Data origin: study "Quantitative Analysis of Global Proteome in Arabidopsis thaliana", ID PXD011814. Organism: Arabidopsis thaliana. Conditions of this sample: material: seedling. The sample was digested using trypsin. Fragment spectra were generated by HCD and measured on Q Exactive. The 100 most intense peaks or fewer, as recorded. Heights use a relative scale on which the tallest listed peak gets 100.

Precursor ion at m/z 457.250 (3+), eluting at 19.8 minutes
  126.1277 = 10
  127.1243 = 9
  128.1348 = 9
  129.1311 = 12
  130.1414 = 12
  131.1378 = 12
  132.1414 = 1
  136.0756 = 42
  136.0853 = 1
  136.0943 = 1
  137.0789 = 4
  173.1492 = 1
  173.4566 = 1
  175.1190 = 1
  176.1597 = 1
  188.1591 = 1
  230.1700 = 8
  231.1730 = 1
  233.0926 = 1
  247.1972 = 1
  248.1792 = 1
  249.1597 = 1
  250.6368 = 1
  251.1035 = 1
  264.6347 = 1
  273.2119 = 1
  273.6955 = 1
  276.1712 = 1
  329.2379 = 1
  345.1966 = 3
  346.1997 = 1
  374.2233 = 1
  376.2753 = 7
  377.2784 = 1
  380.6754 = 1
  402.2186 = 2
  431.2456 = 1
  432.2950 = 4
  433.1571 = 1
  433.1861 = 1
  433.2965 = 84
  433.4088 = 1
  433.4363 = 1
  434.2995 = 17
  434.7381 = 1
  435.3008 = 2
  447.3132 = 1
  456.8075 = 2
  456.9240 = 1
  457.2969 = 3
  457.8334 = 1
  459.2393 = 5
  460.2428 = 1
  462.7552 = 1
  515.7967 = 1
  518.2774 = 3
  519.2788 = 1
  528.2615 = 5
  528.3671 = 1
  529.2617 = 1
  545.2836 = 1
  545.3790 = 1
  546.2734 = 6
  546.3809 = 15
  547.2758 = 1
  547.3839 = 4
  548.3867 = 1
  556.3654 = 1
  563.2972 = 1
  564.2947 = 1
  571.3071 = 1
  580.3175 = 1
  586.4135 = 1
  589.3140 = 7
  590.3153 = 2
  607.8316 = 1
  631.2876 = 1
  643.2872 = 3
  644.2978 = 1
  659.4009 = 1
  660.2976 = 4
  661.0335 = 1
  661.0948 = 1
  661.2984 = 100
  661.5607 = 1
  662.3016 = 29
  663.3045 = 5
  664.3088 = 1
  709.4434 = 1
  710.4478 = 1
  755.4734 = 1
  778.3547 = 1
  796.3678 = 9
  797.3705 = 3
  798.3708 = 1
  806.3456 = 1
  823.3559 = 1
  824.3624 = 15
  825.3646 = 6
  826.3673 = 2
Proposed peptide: (+229.16)-DGGSDYLGK(+229.16), 0.99
PTMs: a TMT 6/10/11-plex tag on the N-terminus and a TMT 6/10/11-plex tag on K9 | Elemental formula: C54[13C]8H98N12[15N]2O20 | Matched intensity: 90% | Cleavages seen: 8 of 8 | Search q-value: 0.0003 | Measured neutral mass: 1368.728 Da
Ion assignments:
- b5, 661.2984
- y2, 433.2965
- Y immonium, 136.0756
- b5 isotope, 662.3016
- y2 isotope, 434.2995
- b6, 824.3624
- y3, 546.3809
- reporter, 131.1378
- reporter, 129.1311
- reporter, 130.1414
- reporter, 126.1277
- reporter, 127.1243
- reporter, 128.1348
- a6, 796.3678
- intact tag, 230.1700
- y1, 376.2753
- b6 isotope, 825.3646
- b4, 546.2734
- b5 2nd isotope, 663.3045
- b3, 459.2393
- b4-H2O, 528.2615
- y3 isotope, 547.3839
- Y immonium isotope, 137.0789
- b1, 345.1966
- a6 isotope, 797.3705
- a4, 518.2774
- b5-H2O, 643.2872
- b2, 402.2186
- y2 2nd isotope, 435.3008
- b6 2nd isotope, 826.3673
- y1 isotope, 377.2784
- b4 isotope, 547.2758
- b4-H2O isotope, 529.2617
- b3 isotope, 460.2428
- y3-H2O, 528.3671
- intact tag isotope, 231.1730
- a4 isotope, 519.2788
- y4, 709.4434
- a3, 431.2456
- b6-H2O, 806.3456
- reporter isotope, 132.1414
- a6 2nd isotope, 798.3708
- b1 isotope, 346.1997
- y3^2, 273.6955
- y3 2nd isotope, 548.3867
- y4 isotope, 710.4478
- a2, 374.2233
- b5 3rd isotope, 664.3088